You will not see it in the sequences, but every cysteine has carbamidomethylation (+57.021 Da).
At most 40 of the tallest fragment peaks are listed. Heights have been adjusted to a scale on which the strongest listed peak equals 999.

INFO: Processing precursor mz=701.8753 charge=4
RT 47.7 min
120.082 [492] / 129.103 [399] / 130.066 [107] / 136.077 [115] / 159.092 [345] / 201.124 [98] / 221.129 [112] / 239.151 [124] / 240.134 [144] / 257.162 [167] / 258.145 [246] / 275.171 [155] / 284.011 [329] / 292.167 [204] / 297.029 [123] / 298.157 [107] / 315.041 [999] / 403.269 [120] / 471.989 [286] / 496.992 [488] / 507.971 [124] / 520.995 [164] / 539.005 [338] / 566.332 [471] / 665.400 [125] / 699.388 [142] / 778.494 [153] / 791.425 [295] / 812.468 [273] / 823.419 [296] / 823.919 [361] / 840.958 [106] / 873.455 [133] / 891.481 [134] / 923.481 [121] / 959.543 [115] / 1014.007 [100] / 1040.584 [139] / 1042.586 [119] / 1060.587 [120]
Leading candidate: VGLWKDIFTVSM[Oxidation]NEKFDLVYKQK, probability 0.99
Modified residues: oxidation on M12
Chemical formula: C131H202N30O36S
Monoisotopic mass: 2803.4619 Da
Mass error: +3.6 ppm
Cleavages seen: 11 of 22
Organism: Homo sapiens
Order not shown by the fragments: V1-D6, S11-K15, F16-D17, Q22-K23
Fragment matches:
| m/z | ion |
|---|---|
| 120.08 | immonium F |
| 129.10 | a2 |
| 136.08 | immonium Y |
| 159.09 | immonium W |
| 201.12 | TV internal |
| 257.16 | y2-H2O |
| 258.15 | y2-NH3 |
| 275.17 | y2 |
| 292.17 | YK internal |
| 403.27 | y3 |
| 566.33 | y4 |
| 665.40 | y5 |
| 699.39 | b6 |
| 778.49 | y6 |
| 791.43 | y13-CH4SO++ |
| 812.47 | b7 |
| 823.42 | y13++ |
| 823.92 | y13++ M+1 |
| 891.48 | y15-CH4SO++ |
| 923.48 | y15++ |
| 959.54 | b8 |
| 1014.01 | b17++ |
| 1040.58 | y8 |
| 1042.59 | b9-H2O |
| 1060.59 | b9 |

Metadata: The sample was prepared from Homo sapiens. Proteolysis: trypsin. Peptide fragmentation: HCD.